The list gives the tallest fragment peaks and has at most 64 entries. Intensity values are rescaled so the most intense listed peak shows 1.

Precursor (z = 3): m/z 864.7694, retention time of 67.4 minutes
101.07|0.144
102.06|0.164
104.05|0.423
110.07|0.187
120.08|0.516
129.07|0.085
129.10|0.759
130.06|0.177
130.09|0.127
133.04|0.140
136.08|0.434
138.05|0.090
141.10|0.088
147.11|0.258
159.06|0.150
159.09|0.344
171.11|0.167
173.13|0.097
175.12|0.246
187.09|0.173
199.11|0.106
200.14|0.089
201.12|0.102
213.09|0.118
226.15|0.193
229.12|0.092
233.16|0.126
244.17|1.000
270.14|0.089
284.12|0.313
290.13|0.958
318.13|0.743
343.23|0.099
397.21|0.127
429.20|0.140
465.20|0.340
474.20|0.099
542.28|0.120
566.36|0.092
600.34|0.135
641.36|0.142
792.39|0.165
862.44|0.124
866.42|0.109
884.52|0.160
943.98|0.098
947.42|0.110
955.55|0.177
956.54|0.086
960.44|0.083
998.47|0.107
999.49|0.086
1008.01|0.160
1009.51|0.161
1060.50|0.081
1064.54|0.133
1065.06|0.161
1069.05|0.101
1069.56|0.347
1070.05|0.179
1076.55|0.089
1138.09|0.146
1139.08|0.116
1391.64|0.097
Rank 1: MWFLEESNETEKIAPTTELVPK - 0.90
Modified residues: none | Calculated mass: 2591.2829 Da | Precursor mass error: +1.3 ppm | Bonds covered: 8 of 21 | Species: Homo sapiens | Observed mass: 2591.286 Da
Fragment annotation: 244.17 = y2; 290.13 = a2; 129.10 = y1-H2O; 318.13 = b2; 120.08 = imm. F; 104.05 = imm. M; 159.09 = imm. W; 465.20 = b3; 147.11 = y1; 226.15 = y2-H2O; 955.55 = y9; 171.11 = int(PT-CO); 102.06 = imm. E; 884.52 = y8; 1008.01 = y18++; 1138.09 = y20++; 429.20 = int(PTTE); 1064.54 = y19++; 130.09 = y1-NH3; 542.28 = int(PTTEL); 199.11 = int(PT); 343.23 = y3; 270.14 = int(APT); 999.49 = y18-NH3++; 1060.50 = b18-NH3++

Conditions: The sample was prepared from Homo sapiens. The sample: material: ejaculated spermatozoa. For digestion, trypsin was used. Fragmentation type: HCD.